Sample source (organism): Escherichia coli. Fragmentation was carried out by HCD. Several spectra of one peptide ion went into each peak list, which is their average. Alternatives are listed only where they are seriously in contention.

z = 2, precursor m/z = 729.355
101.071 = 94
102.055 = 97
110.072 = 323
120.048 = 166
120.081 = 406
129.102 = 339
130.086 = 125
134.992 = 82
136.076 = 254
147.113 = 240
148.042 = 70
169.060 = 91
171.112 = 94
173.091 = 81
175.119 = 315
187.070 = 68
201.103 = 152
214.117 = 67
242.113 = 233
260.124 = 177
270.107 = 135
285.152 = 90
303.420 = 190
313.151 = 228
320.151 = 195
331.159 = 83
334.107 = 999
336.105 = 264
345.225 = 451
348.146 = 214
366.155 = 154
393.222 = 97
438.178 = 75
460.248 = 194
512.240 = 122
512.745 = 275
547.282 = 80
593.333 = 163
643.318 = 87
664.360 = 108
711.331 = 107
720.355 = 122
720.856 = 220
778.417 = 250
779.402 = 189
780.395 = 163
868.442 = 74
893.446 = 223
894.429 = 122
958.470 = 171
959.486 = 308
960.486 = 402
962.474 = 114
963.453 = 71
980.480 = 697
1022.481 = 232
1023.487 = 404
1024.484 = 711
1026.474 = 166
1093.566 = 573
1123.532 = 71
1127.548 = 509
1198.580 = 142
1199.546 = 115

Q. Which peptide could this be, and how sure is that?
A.
* TGTAFSDNASLFAR, 99%

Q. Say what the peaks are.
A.
120.081 Imm-F
175.119 y1
242.113 b3-H2O
260.124 b3
313.151 b4-H2O
331.159 b4
393.222 y3
593.333 y5
720.355 parent-H2O²⁺
778.417 y7
893.446 y8
962.474 y9-H2O
963.453 y9-NH3
980.480 y9
1127.548 y10
1198.580 y11

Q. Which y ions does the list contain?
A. y1, y3, y5, y7, y8, y9, y10 and y11.

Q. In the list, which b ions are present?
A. b3 and b4.

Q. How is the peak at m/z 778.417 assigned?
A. The peak at m/z 778.417 comes from y7, that is, the last 7 residues (NASLFAR), charge 1+.